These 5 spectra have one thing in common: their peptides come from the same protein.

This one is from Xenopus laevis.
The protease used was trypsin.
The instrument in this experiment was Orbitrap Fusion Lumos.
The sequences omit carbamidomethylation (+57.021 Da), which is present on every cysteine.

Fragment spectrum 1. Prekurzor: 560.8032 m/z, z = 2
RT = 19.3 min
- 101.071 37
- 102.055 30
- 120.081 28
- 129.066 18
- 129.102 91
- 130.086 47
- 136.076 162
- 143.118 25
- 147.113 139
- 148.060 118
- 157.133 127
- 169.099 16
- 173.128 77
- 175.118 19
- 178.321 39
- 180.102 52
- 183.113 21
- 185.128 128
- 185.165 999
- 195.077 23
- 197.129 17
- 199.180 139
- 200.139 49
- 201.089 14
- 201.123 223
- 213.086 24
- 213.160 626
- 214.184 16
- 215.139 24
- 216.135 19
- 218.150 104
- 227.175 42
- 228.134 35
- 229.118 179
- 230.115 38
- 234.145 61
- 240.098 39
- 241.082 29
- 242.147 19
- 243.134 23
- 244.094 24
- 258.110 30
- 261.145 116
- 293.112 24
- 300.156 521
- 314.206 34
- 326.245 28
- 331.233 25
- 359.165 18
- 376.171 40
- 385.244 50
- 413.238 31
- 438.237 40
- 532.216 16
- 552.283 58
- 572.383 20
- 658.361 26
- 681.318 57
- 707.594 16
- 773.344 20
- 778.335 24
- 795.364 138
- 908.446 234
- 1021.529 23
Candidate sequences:
1. VLLNENGFSK [confident, 99%]
Peak identities: 147.113 y(1) +K, 234.145 y(2) +S, 438.237 y(4) +GF, 552.283 y(5) +N, 681.318 y(6) +E, 795.364 y(7) +N, 908.446 y(8) +L, 1021.529 y(9) +L, 213.160 b(2) +VL, 326.245 b(3) +L, 129.102 y(1)-18, 130.086 y(1)-17, 216.135 y(2)-18, 778.335 y(7)-17, 185.165 a(2), 199.180 int(LL-28), 200.139 int(LN-28), 227.175 int(LL), 228.134 int(LN), 244.094 int(NE), 102.055 Imm-E, 120.081 Imm-F

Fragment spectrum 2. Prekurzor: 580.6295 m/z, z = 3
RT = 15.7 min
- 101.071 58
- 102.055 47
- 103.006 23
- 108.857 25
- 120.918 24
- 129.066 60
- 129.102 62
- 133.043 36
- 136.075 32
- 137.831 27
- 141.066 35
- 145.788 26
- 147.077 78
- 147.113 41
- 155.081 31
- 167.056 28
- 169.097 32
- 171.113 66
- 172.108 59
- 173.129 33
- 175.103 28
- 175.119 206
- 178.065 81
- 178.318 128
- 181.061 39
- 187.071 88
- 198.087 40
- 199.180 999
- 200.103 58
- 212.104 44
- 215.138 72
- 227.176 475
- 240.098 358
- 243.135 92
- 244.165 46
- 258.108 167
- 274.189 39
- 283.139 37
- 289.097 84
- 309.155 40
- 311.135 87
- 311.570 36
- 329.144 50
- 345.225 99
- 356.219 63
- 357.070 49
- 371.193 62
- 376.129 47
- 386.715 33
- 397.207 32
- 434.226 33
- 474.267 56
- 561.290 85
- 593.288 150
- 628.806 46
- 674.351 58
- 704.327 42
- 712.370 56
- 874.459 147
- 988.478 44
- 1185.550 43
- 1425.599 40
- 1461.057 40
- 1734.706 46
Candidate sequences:
1. LLEQAPTQM(ox)THEAVR [confident, 99%]
Peak identities: 175.119 y(1) +R, 274.189 y(2) +V, 345.225 y(3) +A, 474.267 y(4) +E, 712.370 y(6) +TH, 593.288 y(10)^2, 628.806 y(11)^2 +A, 227.176 b(2) +LL, 356.219 b(3) +E, 561.290 y(10)-64^2, 199.180 a(2), 169.097 int(AP), 171.113 int(AV), 172.108 int(QA-28), 200.103 int(QA), 215.138 int(LE-28), 240.098 int(EQ-18), 243.135 int(LE), 258.108 int(EQ), 311.135 int(EQA-18), 329.144 int(EQA), 371.193 int(LEQ), 101.071 Imm-Q, 102.055 Imm-E

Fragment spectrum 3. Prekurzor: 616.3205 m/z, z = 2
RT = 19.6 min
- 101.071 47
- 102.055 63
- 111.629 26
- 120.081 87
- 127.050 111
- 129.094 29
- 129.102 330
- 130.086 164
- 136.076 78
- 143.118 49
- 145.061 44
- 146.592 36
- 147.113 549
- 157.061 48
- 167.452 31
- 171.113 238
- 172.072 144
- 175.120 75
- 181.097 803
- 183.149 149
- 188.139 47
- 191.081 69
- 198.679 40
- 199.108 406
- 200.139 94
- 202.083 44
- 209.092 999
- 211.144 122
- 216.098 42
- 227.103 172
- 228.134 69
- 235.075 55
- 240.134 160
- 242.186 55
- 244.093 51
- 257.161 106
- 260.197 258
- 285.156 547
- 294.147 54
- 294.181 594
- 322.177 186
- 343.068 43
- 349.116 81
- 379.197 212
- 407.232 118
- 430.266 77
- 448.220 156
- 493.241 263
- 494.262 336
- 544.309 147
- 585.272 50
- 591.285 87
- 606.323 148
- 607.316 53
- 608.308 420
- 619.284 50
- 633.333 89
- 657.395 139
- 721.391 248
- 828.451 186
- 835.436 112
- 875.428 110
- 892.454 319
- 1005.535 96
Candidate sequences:
1. EPLGNLNSM(ox)LK [confident, 99%]
Peak identities: 147.113 y(1) +K, 260.197 y(2) +L, 407.232 y(3) +M(ox), 494.262 y(4) +S, 608.308 y(5) +N, 721.391 y(6) +L, 835.436 y(7) +N, 892.454 y(8) +G, 1005.535 y(9) +L, 227.103 b(2) +EP, 129.102 y(1)-18, 130.086 y(1)-17, 242.186 y(2)-18, 430.266 y(4)-64, 544.309 y(5)-64, 591.285 y(5)-17, 657.395 y(6)-64, 875.428 y(8)-17, 209.092 b(2)-18, 322.177 b(3)-18, 379.197 b(4)-18, 493.241 b(5)-18, 606.323 b(6)-18, 102.055 a(1), 199.108 a(2), 607.316 precursor-18^2, 143.118 int(LG-28), 171.113 int(LG), 172.072 int(GN), 183.149 int(PL-28), 200.139 int(NL-28), 202.083 int(NS), 211.144 int(PL), 228.134 int(NL), 235.075 int(SM(ox)), 285.156 int(LGN), 349.116 int(NSM(ox))

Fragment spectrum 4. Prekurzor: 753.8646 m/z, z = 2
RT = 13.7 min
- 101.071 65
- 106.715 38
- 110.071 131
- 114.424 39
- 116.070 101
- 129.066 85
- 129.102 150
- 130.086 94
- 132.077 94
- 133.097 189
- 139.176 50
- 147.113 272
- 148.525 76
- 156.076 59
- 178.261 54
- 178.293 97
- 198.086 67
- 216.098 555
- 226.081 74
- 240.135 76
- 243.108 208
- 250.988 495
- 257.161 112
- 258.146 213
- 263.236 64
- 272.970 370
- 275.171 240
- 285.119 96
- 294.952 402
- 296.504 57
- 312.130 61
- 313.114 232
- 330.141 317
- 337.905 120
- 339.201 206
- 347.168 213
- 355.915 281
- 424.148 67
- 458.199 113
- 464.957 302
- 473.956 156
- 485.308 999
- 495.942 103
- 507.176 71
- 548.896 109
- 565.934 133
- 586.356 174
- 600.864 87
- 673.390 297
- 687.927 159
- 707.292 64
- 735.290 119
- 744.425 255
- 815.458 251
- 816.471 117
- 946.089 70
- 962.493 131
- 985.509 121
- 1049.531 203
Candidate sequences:
1. TNNQSM(ox)AASTPLQK [confident, 99%]
Peak identities: 147.113 y(1) +K, 275.171 y(2) +Q, 485.308 y(4) +PL, 586.356 y(5) +T, 673.390 y(6) +S, 744.425 y(7) +A, 815.458 y(8) +A, 962.493 y(9) +M(ox), 1049.531 y(10) +S, 216.098 b(2) +TN, 330.141 b(3) +N, 458.199 b(4) +Q, 129.102 y(1)-18, 130.086 y(1)-17, 257.161 y(2)-18, 258.146 y(2)-17, 198.086 b(2)-18, 312.130 b(3)-18, 313.114 b(3)-17, 243.108 int(NQ), 339.201 int(PLQ), 101.071 Imm-Q

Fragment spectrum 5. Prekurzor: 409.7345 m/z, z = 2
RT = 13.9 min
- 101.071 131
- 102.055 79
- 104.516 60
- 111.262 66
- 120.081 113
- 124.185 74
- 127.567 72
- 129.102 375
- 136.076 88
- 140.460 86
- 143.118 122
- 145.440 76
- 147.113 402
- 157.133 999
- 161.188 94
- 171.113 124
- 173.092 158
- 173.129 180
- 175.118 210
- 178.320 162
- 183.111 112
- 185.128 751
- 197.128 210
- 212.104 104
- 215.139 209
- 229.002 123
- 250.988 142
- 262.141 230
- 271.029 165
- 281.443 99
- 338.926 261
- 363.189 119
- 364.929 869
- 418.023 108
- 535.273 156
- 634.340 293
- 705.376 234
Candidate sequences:
1. IAVTATDK [confident, 99%]
Peak identities: 147.113 y(1) +K, 262.141 y(2) +D, 363.189 y(3) +T, 535.273 y(5) +TA, 634.340 y(6) +V, 705.376 y(7) +A, 185.128 b(2) +IA, 129.102 y(1)-18, 157.133 a(2), 143.118 int(AV-28), 171.113 int(AV), 173.092 int(TA)

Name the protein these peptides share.
Replication timing regulatory factor 1 S homeolog (rif1.S, I6N3H5).